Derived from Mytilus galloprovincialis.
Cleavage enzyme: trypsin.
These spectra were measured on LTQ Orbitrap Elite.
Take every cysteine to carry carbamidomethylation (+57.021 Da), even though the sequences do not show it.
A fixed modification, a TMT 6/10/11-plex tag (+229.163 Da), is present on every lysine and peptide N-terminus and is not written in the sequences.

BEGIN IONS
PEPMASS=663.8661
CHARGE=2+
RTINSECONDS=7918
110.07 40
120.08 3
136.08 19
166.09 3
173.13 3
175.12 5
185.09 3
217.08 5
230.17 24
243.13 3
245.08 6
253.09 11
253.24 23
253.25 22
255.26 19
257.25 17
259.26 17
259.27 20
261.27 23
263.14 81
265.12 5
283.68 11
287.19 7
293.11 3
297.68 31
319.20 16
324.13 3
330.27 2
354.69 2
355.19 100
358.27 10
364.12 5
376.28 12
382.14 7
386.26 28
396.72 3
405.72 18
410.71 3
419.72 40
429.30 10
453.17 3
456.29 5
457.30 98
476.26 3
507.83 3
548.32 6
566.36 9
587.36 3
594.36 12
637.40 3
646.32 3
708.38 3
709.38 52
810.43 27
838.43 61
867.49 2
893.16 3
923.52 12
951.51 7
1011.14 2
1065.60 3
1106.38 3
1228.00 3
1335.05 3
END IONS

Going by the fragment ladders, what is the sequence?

Neutral precursor mass: 1325.718 Da, from m/z 663.8661 at charge 2+.

We read the b series from the N-terminus, starting from a proton (1.007):
b1 287.19: +286.18 = G with the terminal +229.16
b2 386.26: +99.07 = V
b3 457.30: +71.04 = A
b4 594.36: +137.06 = H
b5 709.38: +115.02 = D
b6 838.43: +129.05 = E
b7 951.51: +113.08 = L/I
Whole peptide (MH+, less water) minus the last b ion: 357.20 = an unassigned stretch

Together the steps give GVAHDEL<357.20>, with each open stretch written as its mass. Mass does not tell L from I, so L stands for either.

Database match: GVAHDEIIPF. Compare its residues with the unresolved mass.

IPF weighs 357.205, for the gap of 357.20.
Its calculated mass is 1325.718 Da, and the precursor gives 1325.718.

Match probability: 0.99
Peak annotations:
- 355.19: b5++
- 457.30: b3
- 263.14: y2
- 838.43: b6
- 709.38: b5
- 419.72: b6++
- 110.07: immonium H
- 386.26: b2
- 810.43: a6
- 230.17: intact tag
- 594.36: b4
- 923.52: a7
- 253.09: internal HD
- 429.30: a3
- 358.27: a2
- 566.36: a4
- 951.51: b7
- 287.19: b1
- 382.14: internal HDE
- 245.08: internal DE
- 217.08: internal DE-CO
- 364.12: internal HDE-H2O
- 410.71: b6-H2O++
- 166.09: y1
- 476.26: b7++
- 243.13: internal EI
- 120.08: immonium F
- 324.13: internal AHD
- 453.17: internal AHDE